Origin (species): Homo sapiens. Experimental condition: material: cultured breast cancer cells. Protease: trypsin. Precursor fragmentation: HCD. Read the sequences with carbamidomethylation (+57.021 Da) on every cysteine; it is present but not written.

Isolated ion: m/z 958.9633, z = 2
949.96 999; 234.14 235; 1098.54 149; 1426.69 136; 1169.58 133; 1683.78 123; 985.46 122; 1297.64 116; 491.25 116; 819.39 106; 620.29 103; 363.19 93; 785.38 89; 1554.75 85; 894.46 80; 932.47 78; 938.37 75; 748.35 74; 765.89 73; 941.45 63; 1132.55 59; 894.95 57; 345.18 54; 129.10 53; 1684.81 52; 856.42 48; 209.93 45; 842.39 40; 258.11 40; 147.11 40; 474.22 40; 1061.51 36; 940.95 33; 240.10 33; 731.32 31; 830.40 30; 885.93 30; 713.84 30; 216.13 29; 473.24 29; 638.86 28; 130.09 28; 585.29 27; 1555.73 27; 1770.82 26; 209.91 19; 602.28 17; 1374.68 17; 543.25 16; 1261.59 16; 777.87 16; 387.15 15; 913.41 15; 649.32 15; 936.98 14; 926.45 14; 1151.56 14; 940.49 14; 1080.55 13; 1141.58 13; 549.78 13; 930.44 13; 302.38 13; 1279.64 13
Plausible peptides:
1. EQERLEAELAQEQESK	99%
Chemical formula: C78H129N23O33
Precursor error: -0.1 ppm
Explained intensity: 87%
From protein: Serine/threonine-protein kinase MRCK gamma (CDC42BPG, Q6DT37)
Organism: Homo sapiens
Residues whose order the peaks leave open: none
Marked peaks: 147.11 y(1) | 234.14 y(2) | 363.19 y(3) | 491.25 y(4) | 620.29 y(5) | 748.35 y(6) | 819.39 y(7) | 932.47 y(8) | 1061.51 y(9) | 1132.55 y(10) | 1261.59 y(11) | 1374.68 y(12) | 765.89 y(13) 2+ | 894.46 y(15) 2+ | 258.11 b(2) | 387.15 b(3) | 543.25 b(4) | 785.38 b(6) | 856.42 b(7) | 985.46 b(8) | 1098.54 b(9) | 549.78 b(9) 2+ | 1169.58 b(10) | 585.29 b(10) 2+ | 1297.64 b(11) | 649.32 b(11) 2+ | 1426.69 b(12) | 713.84 b(12) 2+ | 1554.75 b(13) | 777.87 b(13) 2+ | 1683.78 b(14) | 842.39 b(14) 2+ | 1770.82 b(15) | 129.10 y(1)-H2O | 130.09 y(1)-NH3 | 216.13 y(2)-H2O | 345.18 y(3)-H2O | 473.24 y(4)-H2O | 474.22 y(4)-NH3 | 602.28 y(5)-H2O | 731.32 y(6)-NH3 | 240.10 b(2)-H2O | 1080.55 b(9)-H2O | 1151.56 b(10)-H2O | 1279.64 b(11)-H2O | 1141.58 a(10) | 949.96 precursor-H2O 2+